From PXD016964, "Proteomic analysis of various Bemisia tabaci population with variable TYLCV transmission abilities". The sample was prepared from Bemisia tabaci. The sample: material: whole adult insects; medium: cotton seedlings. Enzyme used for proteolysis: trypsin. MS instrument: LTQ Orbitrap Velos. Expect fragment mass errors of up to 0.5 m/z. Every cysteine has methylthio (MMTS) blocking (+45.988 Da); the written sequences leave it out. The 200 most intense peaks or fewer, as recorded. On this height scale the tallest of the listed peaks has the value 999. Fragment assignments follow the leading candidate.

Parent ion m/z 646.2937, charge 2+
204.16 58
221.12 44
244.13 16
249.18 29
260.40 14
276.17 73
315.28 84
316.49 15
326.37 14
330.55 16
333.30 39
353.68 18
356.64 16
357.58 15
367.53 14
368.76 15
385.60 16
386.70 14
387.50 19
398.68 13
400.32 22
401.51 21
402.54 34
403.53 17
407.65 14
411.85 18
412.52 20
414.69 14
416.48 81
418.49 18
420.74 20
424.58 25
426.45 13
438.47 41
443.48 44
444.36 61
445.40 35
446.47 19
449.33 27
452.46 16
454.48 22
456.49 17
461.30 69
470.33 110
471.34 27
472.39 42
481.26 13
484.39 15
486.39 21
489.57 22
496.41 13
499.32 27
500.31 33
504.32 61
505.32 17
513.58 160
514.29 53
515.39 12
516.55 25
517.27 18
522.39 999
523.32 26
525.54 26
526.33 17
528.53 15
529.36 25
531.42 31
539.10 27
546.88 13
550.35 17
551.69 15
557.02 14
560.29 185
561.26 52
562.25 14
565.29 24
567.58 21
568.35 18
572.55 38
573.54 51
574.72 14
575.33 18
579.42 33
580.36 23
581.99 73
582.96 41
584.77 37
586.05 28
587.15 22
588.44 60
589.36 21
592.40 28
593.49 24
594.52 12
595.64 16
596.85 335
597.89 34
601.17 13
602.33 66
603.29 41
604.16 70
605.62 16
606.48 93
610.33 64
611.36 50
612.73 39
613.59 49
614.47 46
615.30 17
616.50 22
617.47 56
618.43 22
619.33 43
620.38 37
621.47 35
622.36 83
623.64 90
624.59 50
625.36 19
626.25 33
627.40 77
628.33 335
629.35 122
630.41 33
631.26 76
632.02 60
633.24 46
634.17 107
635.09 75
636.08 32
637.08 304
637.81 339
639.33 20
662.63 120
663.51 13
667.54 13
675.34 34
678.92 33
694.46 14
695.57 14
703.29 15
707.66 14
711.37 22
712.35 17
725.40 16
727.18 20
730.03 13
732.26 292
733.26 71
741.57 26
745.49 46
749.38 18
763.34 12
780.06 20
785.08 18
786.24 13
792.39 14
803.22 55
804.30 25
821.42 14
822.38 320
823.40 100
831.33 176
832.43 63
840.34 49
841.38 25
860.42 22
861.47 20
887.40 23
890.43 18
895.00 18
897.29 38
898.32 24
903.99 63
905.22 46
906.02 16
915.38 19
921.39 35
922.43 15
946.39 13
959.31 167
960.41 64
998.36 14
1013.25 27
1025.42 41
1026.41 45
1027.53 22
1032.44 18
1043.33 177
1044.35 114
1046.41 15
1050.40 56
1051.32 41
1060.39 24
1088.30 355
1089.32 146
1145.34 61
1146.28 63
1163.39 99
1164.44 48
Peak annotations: 204.16 (y2); 416.48 (y7++ or b7++); 522.39 (y9++); 560.29 (y5); 561.26 (y5 iso1); 596.85 (y10++); 637.08 (precursor-H2O++); 675.34 (y6); 732.26 (b6); 733.26 (b6 iso1); 831.33 (y7 or b7); 959.31 (b8); 960.41 (b8 iso1); 1025.42 (y9-H2O); 1043.33 (y9); 1044.35 (y9 iso1); 1088.30 (b9); 1089.32 (b9 iso1); 1145.34 (b10)
Sequence: VCPDRDVQEGK (confident)
PTMs: only the fixed ones
Calculated mass: 1290.5697 Da
Share of listed intensity explained: 35%
Cleavages seen: 7 of 10
Protein: non-specific serine/threonine protein kinase (BEMITA_LOCUS3582, A0A9P0G4C6)
Location: 374-384
Species: Bemisia tabaci
Measured neutral mass: 1290.573 Da
Residues the ladder does not order: P3-R5, V7-Q8